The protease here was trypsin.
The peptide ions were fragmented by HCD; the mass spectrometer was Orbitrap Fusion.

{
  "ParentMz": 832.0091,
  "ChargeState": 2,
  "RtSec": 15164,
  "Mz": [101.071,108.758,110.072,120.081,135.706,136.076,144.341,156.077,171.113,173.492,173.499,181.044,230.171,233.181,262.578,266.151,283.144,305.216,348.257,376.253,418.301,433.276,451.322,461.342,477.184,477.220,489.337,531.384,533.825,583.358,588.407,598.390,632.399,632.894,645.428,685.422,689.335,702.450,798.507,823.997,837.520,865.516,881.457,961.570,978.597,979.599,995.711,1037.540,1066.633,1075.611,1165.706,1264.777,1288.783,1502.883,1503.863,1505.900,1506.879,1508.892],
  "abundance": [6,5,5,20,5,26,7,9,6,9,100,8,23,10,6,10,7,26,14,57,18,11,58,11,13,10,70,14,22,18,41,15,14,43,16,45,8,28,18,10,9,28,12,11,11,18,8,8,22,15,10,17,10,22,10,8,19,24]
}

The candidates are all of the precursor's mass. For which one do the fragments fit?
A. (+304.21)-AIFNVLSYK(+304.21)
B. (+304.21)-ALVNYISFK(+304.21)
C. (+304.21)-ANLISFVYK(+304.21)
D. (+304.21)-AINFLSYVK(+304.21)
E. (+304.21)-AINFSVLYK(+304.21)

Which one? B, (+304.21)-ALVNYISFK(+304.21). How many b and y ions does each candidate match? 3 for A, 12 for B, 2 for C, 3 for D and 3 for E.

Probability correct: 0.99
Ions assigned:
imm F	120.081
imm Y	136.076
intact tag	305.216
a1	348.257
b1	376.253
y1	451.322
a2	461.342
b2	489.337
b3	588.407
y2	598.390
y3	685.422
b4	702.450
y4	798.507
a5	837.520
b5	865.516
y5	961.570
b6	978.597
y6	1075.611